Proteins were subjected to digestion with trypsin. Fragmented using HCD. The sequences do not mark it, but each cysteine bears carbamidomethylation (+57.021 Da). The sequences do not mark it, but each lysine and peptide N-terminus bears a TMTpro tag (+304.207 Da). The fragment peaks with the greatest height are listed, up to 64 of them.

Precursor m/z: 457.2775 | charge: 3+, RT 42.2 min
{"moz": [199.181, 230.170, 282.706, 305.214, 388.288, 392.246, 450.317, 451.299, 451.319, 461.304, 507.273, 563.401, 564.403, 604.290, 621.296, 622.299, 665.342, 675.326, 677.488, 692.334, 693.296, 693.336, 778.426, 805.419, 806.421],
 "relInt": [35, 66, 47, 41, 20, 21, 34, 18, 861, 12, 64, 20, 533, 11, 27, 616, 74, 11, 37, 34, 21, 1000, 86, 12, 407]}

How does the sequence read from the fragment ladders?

Precursor: m/z 457.2775; charge: 3+; neutral mass: 1368.811 Da.

With water plus a proton (19.018) as the starting point, the y ladder from the C-terminus reads:
y1 451.319: +432.301 = K(+304.21)
y2 564.403: +113.084 = L/I
y3 677.488: +113.085 = L/I
MH+ - last y ion: 692.33 = a stretch that the mass alone does not identify

b series, N-terminal end first, starting from the mass of a proton (1.007):
b1 392.246: +391.239 = S with the terminal +304.21
b2 507.273: +115.027 = D
b3 622.299: +115.026 = D
b4 693.336: +71.037 = A
b5 806.421: +113.085 = L/I
Delta (MH+ - H2O - last b): 545.39 = tentatively K(+304.21) + L/I, order unknown

The peptide that matches is SDDALLK, with a calculated mass of 1368.811 Da. The masses do not tell L from I, so that choice is not read from the ladders.

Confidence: almost certain, 99%
Peak assignments:
- 693.336: b4
- 451.319: y1
- 622.299: b3
- 564.403: y2
- 806.421: b5
- 778.426: a5
- 665.342: a4
- 507.273: b2
- 282.706: y2^2
- 305.214: cleaved tag
- 677.488: y3
- 392.246: b1
- 675.326: b4-H2O
- 604.290: b3-H2O